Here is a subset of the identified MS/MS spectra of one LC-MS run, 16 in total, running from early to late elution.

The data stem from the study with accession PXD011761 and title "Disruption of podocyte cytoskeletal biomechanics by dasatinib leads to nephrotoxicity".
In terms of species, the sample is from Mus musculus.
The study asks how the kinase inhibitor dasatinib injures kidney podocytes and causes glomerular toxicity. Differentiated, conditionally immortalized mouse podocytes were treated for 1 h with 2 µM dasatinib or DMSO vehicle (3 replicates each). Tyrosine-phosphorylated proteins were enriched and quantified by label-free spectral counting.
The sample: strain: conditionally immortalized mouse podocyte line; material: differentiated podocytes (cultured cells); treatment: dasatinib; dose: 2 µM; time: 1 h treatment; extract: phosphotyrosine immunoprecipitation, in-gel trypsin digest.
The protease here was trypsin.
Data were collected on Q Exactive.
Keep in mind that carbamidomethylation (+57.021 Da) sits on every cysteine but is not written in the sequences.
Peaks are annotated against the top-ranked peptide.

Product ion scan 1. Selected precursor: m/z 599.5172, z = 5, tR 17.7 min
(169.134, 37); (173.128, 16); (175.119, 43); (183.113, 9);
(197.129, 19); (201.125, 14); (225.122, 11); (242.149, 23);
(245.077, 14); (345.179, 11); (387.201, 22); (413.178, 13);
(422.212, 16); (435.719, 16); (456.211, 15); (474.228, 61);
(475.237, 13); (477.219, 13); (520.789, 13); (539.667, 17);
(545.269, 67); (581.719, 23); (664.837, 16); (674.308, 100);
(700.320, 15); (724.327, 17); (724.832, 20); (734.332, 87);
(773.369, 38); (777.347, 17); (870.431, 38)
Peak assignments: 175.12 -> y1 | 387.20 -> y3 | 545.27 -> y5 | 674.31 -> y6 | 773.37 -> y7 | 870.43 -> y8 | 435.72 -> y8(2+) | 345.18 -> b3 | 474.23 -> b4 | 456.21 -> b4-H2O | 664.84 -> b12-H2O(2+) | 169.13 -> int(PV-CO) | 197.13 -> int(PV)
Best candidate: ESKEPTQKPSPHPVKPLTAAPVEASPDR (90%)
PTMs: none; Chemical formula: C131H213N37O43; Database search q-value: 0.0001; Source protein: Rab11 family-interacting protein 5 (Rab11fip5, Q8R361); Observed mass: 2992.550 Da

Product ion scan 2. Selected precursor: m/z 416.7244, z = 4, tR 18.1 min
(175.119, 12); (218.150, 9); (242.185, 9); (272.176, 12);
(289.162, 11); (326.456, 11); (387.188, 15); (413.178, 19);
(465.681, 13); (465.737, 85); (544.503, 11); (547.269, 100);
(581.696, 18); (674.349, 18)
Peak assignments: 175.12 -> y1 | 289.16 -> y2 | 465.74 -> y7(2+) | 547.27 -> y8(2+) | 242.19 -> b2
Best candidate: LKETVYNLREENR (90%)
PTMs: none; Chemical formula: C71H118N22O24; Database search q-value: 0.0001; Source protein: Golgi integral membrane protein 4 (Golim4, Q8BXA1); Observed mass: 1662.868 Da

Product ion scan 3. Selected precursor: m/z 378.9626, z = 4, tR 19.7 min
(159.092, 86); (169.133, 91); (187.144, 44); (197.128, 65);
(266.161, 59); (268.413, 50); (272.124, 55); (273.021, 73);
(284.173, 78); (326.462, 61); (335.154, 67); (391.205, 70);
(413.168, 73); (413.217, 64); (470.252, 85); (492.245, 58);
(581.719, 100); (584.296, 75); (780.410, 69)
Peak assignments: 284.17 -> y2 | 470.25 -> y3 | 584.30 -> y4 | 780.41 -> y6 | 492.25 -> b4 | 266.16 -> y2-H2O | 159.09 -> W immonium
Best candidate: FKDTIKPVNWHK (90%)
PTMs: none; Chemical formula: C72H109N19O17; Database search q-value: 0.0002; Source protein: Cell cycle control protein 50A (Tmem30a, Q8VEK0); Observed mass: 1511.821 Da

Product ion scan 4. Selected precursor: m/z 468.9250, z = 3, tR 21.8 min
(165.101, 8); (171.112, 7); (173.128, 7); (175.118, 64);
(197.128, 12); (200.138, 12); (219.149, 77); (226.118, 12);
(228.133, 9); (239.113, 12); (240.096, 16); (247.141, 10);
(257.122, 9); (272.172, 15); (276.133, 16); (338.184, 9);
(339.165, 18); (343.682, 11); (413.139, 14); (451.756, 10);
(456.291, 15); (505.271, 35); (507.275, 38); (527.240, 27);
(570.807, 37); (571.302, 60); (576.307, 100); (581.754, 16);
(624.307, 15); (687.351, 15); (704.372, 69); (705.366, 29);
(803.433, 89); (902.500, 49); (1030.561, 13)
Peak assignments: 175.12 -> y1 | 505.27 -> y4 | 576.31 -> y5 | 704.37 -> y6 | 803.43 -> y7 | 902.50 -> y8 | 451.76 -> y8(2+) | 1030.56 -> y9 | 247.14 -> b2 | 343.68 -> y6-H2O(2+) | 507.28 -> y9-NH3(2+) | 570.81 -> y10-H2O(2+) | 571.30 -> y10-NH3(2+) | 219.15 -> a2 | 200.14 -> int(QV-CO) | 228.13 -> int(QV) | 257.12 -> int(QQ) | 276.13 -> int(FQ)
Best candidate: VFQQVVQASKDR (99%)
PTMs: none; Chemical formula: C61H101N19O19; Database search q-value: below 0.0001; Source protein: Plasminogen activator inhibitor 1 (Serpine1, P22777); Observed mass: 1403.753 Da

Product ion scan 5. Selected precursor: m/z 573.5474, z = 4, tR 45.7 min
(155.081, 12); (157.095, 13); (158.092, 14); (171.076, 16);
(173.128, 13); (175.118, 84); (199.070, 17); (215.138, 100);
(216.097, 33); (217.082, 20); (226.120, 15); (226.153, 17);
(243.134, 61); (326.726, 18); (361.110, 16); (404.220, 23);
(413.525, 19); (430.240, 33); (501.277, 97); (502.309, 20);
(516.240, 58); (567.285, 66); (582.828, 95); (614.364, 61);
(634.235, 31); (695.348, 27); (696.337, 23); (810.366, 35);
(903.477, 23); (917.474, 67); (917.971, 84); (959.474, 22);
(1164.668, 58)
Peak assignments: 175.12 -> y1 | 430.24 -> y4 | 501.28 -> y5 | 614.36 -> y6 | 1164.67 -> y11 | 917.47 -> y18(2+) | 243.13 -> b2 | 158.09 -> y1-NH3 | 215.14 -> a2 | 199.07 -> int(ES-H2O) | 216.10 -> int(SQ) | 217.08 -> int(ES) | 226.15 -> int(PK) | 917.97 -> y18(2+)+i
Best candidate: LESQSETGTGHPKEPVLAGTPR (90%)
PTMs: none; Chemical formula: C97H159N29O35; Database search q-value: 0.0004; Observed mass: 2290.160 Da

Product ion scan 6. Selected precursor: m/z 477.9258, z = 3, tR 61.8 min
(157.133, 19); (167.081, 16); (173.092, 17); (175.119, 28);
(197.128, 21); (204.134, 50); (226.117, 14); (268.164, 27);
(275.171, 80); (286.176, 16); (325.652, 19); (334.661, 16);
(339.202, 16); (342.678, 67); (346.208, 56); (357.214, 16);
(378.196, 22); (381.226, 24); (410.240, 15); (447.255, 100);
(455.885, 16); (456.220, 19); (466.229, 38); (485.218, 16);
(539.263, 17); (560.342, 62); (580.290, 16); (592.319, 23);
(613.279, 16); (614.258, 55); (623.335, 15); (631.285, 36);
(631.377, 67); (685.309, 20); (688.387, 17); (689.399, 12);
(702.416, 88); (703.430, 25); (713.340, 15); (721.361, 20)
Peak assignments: 204.13 -> y2 | 275.17 -> y3 | 346.21 -> y4 | 447.26 -> y5 | 560.34 -> y6 | 631.38 -> y7 | 702.42 -> y8 | 631.29 -> b5 | 485.22 -> b4-NH3 | 613.28 -> b5-H2O | 614.26 -> b5-NH3 | 173.09 -> int(TA) | 268.16 -> int(ALT-H2O) | 286.18 -> int(ALT) | 357.21 -> int(AALT)
Best candidate: QMKNEVAALTAAGK (99%)
PTMs: none; Chemical formula: C60H106N18O20S; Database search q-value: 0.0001; Source protein: ATP synthase F(1) complex subunit gamma, mitochondrial (Atp5f1c, Q91VR2); Observed mass: 1430.756 Da

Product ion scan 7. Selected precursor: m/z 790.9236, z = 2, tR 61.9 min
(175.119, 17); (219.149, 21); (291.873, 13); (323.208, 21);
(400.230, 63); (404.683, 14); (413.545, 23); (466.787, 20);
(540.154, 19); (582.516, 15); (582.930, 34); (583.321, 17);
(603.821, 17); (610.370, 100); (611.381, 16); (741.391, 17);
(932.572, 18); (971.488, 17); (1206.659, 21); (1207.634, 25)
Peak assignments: 175.12 -> y1 | 400.23 -> y4 | 610.37 -> y6 | 932.57 -> y9 | 466.79 -> y9(2+) | 1206.66 -> y12 | 603.82 -> y12(2+) | 741.39 -> y14(2+) | 971.49 -> b9 | 219.15 -> a2 | 323.21 -> int(PPK)
Best candidate: VFQGCGPPKPLPAGR (90%)
PTMs: only the fixed ones; Chemical formula: C71H113N21O18S; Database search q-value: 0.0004; Source protein: Glypican-4 (Gpc4, P51655); Observed mass: 1579.833 Da

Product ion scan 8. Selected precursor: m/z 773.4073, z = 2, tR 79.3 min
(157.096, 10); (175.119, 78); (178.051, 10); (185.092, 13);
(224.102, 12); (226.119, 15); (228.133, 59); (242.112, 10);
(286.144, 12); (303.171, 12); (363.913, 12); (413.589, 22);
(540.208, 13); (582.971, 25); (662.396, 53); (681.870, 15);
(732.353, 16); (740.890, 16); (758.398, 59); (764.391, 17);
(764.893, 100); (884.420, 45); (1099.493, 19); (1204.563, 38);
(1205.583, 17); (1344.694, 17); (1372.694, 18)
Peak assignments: 175.12 -> y1 | 662.40 -> y5 | 185.09 -> b2 | 242.11 -> b3 | 884.42 -> b9 | 1344.69 -> y12-NH3 | 224.10 -> b3-H2O | 157.10 -> a2 | 764.89 -> p-NH3(2+) | 228.13 -> int(VQ)
Best candidate: SPGSQGVRDFIVQR (90%)
PTMs: none; Chemical formula: C66H108N22O21; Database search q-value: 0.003; Source protein: NADH dehydrogenase [ubiquinone] 1 alpha subcomplex subunit 2 (Ndufa2, Q9CQ75); Observed mass: 1544.800 Da

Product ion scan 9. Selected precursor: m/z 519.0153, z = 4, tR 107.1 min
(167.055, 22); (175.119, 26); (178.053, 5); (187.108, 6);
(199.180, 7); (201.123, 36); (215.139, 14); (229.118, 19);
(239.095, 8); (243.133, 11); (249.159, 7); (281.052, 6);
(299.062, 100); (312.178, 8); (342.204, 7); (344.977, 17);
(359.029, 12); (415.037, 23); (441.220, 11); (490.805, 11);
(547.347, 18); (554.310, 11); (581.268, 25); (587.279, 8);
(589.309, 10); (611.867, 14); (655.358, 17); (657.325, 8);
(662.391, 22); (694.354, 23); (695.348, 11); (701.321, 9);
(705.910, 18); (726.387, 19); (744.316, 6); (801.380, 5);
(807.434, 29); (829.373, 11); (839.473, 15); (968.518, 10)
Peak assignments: 175.12 -> y1 | 312.18 -> y2 | 441.22 -> y3 | 554.31 -> y4 | 655.36 -> y5 | 726.39 -> y6 | 839.47 -> y7 | 968.52 -> y8 | 187.11 -> b2 | 587.28 -> b5 | 701.32 -> b6 | 829.37 -> b7 | 801.38 -> a7
Best candidate: VSREDNQYLELATLEHR (99%)
PTMs: none; Chemical formula: C88H141N27O31; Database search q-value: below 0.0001; Source protein: Mitochondrial potassium channel (Ccdc51, Q3URS9); Observed mass: 2072.032 Da

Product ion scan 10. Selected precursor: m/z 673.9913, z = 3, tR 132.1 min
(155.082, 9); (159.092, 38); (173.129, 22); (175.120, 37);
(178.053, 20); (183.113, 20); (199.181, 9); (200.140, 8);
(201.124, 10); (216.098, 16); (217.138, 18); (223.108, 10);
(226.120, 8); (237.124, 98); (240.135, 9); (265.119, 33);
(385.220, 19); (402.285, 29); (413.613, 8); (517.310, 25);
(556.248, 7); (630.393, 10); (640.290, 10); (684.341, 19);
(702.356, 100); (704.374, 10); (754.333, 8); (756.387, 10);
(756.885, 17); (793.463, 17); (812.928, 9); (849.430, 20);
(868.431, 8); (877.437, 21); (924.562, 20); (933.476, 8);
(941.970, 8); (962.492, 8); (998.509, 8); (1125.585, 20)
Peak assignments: 385.22 -> y3 | 702.36 -> y6 | 849.43 -> y7 | 962.49 -> y8 | 1125.59 -> y9 | 265.12 -> b2 | 684.34 -> y6-H2O | 237.12 -> a2 | 155.08 -> int(GP)
Best candidate: TYVGPM(ox)TEYLFPGYHTK (90%)
PTMs: oxidation on M6; Chemical formula: C95H134N20O27S; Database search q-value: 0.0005; Source protein: Multifunctional procollagen lysine hydroxylase and glycosyltransferase LH3 (Plod3, Q9R0E1); Observed mass: 2018.952 Da

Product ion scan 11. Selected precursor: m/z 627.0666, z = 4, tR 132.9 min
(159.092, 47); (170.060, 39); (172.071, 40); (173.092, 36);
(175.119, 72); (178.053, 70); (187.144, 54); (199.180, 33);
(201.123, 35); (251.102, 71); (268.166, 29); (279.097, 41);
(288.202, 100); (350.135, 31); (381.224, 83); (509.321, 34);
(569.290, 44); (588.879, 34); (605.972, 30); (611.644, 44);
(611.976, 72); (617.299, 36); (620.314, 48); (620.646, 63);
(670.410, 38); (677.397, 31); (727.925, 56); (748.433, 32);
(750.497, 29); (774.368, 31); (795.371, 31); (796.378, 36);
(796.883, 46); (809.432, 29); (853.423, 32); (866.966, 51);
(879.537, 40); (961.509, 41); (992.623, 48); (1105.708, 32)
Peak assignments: 381.22 -> y3 | 509.32 -> y4 | 750.50 -> y6 | 879.54 -> y7 | 992.62 -> y8 | 1105.71 -> y9 | 588.88 -> y10(2+) | 670.41 -> y11(2+) | 727.93 -> y12(2+) | 866.97 -> y14(2+) | 172.07 -> b2 | 350.14 -> int(DYA)
Best candidate: GNANDIGMDYDYALLELKKPHK (99%)
PTMs: none; Chemical formula: C111H173N29O35S; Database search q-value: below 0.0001; Source protein: Serine protease 23 (Prss23, Q9D6X6); Observed mass: 2504.237 Da

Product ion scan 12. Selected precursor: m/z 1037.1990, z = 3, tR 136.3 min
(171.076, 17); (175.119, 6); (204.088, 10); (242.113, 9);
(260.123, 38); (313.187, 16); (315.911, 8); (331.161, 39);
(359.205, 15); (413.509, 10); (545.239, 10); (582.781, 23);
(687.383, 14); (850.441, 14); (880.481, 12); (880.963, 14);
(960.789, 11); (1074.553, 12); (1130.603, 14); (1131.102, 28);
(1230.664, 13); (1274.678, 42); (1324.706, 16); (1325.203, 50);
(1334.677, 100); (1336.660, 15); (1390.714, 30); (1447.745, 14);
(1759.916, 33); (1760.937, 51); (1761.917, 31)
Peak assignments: 175.12 -> y1 | 359.21 -> y3 | 687.38 -> y7 | 850.44 -> y8 | 1334.68 -> y13 | 1447.75 -> y14 | 1759.92 -> y17 | 880.48 -> y17(2+) | 1130.60 -> y22(2+) | 1230.66 -> y24(2+) | 1324.71 -> y26(2+) | 260.12 -> b3 | 331.16 -> b4 | 171.08 -> b2-H2O | 242.11 -> b3-H2O | 545.24 -> b6-H2O | 313.19 -> int(PSK) | 1131.10 -> y22(2+)+i
Best candidate: STAAMTSTVLTNTAPSKLPSNSVYAGTVPSR (90%)
PTMs: none; Chemical formula: C132H221N37O47S; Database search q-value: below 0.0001; Source protein: Mitochondrial antiviral-signaling protein (Mavs, Q8VCF0); Observed mass: 3108.575 Da

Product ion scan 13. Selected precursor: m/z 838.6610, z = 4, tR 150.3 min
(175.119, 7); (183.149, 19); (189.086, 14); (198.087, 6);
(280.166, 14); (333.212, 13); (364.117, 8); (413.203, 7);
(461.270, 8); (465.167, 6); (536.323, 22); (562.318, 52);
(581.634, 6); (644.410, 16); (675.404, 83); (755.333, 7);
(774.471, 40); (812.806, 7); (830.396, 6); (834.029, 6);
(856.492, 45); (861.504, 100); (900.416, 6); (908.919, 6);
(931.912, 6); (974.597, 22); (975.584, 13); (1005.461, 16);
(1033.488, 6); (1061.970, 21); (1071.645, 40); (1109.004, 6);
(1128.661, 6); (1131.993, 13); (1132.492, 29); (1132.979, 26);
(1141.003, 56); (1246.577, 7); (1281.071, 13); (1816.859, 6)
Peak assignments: 333.21 -> y3 | 461.27 -> y4 | 562.32 -> y5 | 675.40 -> y6 | 774.47 -> y7 | 861.50 -> y8 | 974.60 -> y9 | 1071.65 -> y10 | 536.32 -> y10(2+) | 1128.66 -> y11 | 364.12 -> b3 | 465.17 -> b4 | 1061.97 -> b17(2+) | 1141.00 -> b19(2+) | 1131.99 -> b19-H2O(2+) | 1132.49 -> b19-NH3(2+) | 1281.07 -> b22-NH3(2+) | 189.09 -> a2
Best candidate: SEM(ox)TPEELQKREEEEFNTGPLSVLTQSVK (90%)
PTMs: oxidation on M3; Chemical formula: C142H231N37O54S; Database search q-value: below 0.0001; Source protein: Small nuclear ribonucleoprotein Sm D2 (Snrpd2, P62317); Observed mass: 3350.615 Da

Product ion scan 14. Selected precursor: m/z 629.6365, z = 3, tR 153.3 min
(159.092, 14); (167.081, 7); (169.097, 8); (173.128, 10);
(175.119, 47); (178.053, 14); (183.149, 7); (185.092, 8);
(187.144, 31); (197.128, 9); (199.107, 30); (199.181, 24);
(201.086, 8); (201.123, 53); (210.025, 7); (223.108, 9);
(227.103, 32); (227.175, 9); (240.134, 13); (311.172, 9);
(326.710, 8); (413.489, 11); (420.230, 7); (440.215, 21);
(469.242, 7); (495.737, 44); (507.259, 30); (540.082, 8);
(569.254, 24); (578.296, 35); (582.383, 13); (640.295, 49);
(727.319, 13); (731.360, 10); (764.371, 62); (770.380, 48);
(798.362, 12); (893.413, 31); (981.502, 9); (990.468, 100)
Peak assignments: 420.23 -> y3 | 507.26 -> y4 | 578.30 -> y5 | 764.37 -> y6 | 893.41 -> y7 | 990.47 -> y8 | 495.74 -> y8(2+) | 469.24 -> b6 | 727.32 -> b8 | 798.36 -> b9 | 240.13 -> int(PAA) | 311.17 -> int(PAAA) | 440.22 -> int(PAAAE) | 569.25 -> int(PAAAEE) | 159.09 -> W immonium
Best candidate: ASPAAAEEAVPEWASCLK (99%)
PTMs: only the fixed ones; Chemical formula: C82H127N21O28S; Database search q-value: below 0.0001; Source protein: Synaptopodin (Synpo, Q8CC35); Observed mass: 1885.888 Da

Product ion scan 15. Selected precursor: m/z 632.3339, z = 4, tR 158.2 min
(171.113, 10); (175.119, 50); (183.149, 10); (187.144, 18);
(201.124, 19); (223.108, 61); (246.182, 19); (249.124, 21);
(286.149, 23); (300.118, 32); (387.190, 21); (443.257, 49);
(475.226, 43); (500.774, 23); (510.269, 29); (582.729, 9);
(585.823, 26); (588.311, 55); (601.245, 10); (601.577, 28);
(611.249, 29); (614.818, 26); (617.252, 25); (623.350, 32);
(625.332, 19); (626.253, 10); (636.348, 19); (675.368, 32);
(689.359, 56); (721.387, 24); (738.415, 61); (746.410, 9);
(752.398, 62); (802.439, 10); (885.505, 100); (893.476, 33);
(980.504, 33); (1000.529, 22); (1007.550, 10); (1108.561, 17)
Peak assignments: 246.18 -> y2 | 675.37 -> y6 | 885.51 -> y8 | 443.26 -> y8(2+) | 1000.53 -> y9 | 500.77 -> y9(2+) | 585.82 -> y11(2+) | 636.35 -> y12(2+) | 625.33 -> b6 | 738.42 -> b7 | 1108.56 -> b11 | 721.39 -> b7-NH3 | 300.12 -> int(PSD) | 387.19 -> int(TGLD)
Best candidate: NGPLKDIPSDAFTGLDPLGDKEVK (90%)
PTMs: none; Chemical formula: C112H180N28O38; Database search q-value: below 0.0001; Source protein: Disabled homolog 2 (Dab2, P98078); Observed mass: 2525.306 Da

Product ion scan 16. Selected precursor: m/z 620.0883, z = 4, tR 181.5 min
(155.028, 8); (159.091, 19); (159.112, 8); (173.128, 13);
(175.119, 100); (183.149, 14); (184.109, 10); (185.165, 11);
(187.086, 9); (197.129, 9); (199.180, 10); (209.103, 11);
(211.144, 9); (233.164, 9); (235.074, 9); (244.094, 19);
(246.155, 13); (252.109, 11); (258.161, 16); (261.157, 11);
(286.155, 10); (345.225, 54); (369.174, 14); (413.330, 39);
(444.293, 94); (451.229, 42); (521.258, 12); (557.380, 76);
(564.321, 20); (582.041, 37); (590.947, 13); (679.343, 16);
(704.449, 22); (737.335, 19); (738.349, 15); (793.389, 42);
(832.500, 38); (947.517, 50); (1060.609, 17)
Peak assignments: 175.12 -> y1 | 246.16 -> y2 | 345.23 -> y3 | 444.29 -> y4 | 557.38 -> y5 | 704.45 -> y6 | 832.50 -> y7 | 947.52 -> y8 | 1060.61 -> y9 | 286.16 -> b2 | 737.34 -> b6 | 369.17 -> b6(2+) | 258.16 -> a2 | 183.15 -> int(PL-CO) | 209.10 -> int(AH) | 211.14 -> int(PL) | 244.09 -> int(DQ) | 252.11 -> int(HN) | 159.09 -> W immonium
Best candidate: VWEAHNPLVDKQIDQFLVVAR (99%)
PTMs: none; Chemical formula: C114H177N31O31; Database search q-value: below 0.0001; Source protein: Metastasis-associated protein MTA1 (Mta1, Q8K4B0); Observed mass: 2476.324 Da